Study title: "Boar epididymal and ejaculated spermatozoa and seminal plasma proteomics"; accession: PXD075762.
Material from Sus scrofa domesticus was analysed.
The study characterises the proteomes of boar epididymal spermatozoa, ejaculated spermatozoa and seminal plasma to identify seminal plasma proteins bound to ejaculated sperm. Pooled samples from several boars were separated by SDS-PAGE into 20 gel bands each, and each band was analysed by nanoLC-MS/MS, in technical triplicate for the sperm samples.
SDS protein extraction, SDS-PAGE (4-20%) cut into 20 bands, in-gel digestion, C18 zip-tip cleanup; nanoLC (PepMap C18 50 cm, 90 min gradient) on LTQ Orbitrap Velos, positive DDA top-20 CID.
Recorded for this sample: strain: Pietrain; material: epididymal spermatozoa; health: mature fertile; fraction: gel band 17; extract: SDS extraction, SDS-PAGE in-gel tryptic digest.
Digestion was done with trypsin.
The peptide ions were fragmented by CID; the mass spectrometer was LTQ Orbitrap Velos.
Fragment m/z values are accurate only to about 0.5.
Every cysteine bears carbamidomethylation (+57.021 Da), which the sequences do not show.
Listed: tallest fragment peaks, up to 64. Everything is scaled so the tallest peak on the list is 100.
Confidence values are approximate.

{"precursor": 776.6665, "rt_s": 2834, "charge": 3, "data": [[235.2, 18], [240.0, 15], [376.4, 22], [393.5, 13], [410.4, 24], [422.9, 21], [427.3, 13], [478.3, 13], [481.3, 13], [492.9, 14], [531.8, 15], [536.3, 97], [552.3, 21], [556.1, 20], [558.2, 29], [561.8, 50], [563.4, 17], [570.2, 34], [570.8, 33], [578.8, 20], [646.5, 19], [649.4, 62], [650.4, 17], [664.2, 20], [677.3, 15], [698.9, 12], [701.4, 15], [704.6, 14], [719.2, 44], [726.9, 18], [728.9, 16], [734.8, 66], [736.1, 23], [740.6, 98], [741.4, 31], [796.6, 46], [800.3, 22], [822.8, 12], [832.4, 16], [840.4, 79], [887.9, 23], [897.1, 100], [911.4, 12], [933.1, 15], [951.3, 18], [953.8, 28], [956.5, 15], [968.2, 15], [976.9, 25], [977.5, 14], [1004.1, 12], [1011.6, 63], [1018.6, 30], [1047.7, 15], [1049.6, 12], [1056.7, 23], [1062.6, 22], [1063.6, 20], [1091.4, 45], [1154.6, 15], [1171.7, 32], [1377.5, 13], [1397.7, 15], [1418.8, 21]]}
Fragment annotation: b2 at 235.2, y3 at 376.4, b4 at 393.5, b8(2+) at 478.3, y4 at 536.3, y5 at 649.4, y5 iso1 at 650.4, y6 at 796.6, b14(2+) at 840.4, b15(2+) at 897.1, b16(2+) at 976.9, y16(2+) at 1004.1, y8 at 1011.6, b17-18(2+) at 1018.6, y17(2+) at 1047.7, b9 at 1056.7, b18(2+) at 1091.4, y9 at 1171.7, b12 at 1418.8
Rank 1: HPSAPSCW[Dioxidation]TTCTNFLCTQK
Confidence in the match: strong, 85%
Mods: dioxidation on W8
Elemental formula: C97H146N28O33S3
Precursor mass error: +0.3 ppm
Matched intensity: 42%
Cleavages seen: 13 of 18
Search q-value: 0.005
Protein: Proteolipid protein 2 (A0A8D1NYW4)
Residues: 6-24
Organism: Sus scrofa
Order not fixed by the main ion series: H1-P2, P5-W8, T17-Q18